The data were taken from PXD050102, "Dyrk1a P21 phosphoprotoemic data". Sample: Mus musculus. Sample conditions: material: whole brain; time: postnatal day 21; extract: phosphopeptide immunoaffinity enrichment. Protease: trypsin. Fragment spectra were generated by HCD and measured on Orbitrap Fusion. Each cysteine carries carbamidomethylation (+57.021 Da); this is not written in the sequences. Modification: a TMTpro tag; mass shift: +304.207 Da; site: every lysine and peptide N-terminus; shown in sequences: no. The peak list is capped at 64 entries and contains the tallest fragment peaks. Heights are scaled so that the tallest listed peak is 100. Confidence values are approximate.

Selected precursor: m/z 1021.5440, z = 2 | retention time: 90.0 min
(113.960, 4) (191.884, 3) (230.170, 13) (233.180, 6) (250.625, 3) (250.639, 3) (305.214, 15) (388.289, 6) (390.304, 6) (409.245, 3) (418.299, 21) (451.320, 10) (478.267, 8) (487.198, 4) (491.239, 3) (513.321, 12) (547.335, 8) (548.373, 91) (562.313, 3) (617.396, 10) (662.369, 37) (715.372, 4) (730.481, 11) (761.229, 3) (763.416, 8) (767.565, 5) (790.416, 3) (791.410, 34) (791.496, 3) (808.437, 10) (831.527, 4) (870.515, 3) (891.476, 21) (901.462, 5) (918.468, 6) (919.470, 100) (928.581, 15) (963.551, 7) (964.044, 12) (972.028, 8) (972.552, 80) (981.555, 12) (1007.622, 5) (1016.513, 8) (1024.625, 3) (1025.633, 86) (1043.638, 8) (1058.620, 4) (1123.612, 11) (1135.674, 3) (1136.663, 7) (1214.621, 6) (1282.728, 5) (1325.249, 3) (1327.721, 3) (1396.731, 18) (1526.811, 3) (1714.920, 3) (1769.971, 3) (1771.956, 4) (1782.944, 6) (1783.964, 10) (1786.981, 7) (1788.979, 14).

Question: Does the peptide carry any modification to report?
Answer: Yes. Modification(s): phosphorylation on S10.

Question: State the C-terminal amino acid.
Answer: Lysine, written K.

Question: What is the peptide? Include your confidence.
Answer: LEDEQPPTLS(+79.97)PK (0.99)

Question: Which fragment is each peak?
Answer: 305.214 is whole tag | 390.304 is a1 | 409.245 is internal-PPTL | 418.299 is b1 | 451.320 is y1 | 513.321 is y7-H3PO4++ | 548.373 is y2 | 562.313 is y7++ | 617.396 is y3-H3PO4 | 662.369 is b3 | 715.372 is y3 | 730.481 is y4-H3PO4 | 763.416 is a4 | 791.410 is b4 | 831.527 is y5-H3PO4 | 891.476 is a5 | 901.462 is b5-H2O | 919.470 is b5 | 928.581 is y6-H3PO4 | 972.552 is precursor-H3PO4++ | 1016.513 is b6 | 1025.633 is y7-H3PO4 | 1123.612 is y7 | 1214.621 is b8 | 1282.728 is y9-H3PO4 | 1396.731 is b10-H3PO4 | 1526.811 is y11-H3PO4

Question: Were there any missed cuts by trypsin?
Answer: No site was missed.

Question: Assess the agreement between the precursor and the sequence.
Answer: Against the calculated m/z of 1021.5388, the error is +5.1 ppm.

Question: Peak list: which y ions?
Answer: y1, y2, y3 and y7.

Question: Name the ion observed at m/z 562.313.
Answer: The peak at m/z 562.313 comes from y7++, that is, the last 7 residues (PPTLSPK), charge 2+.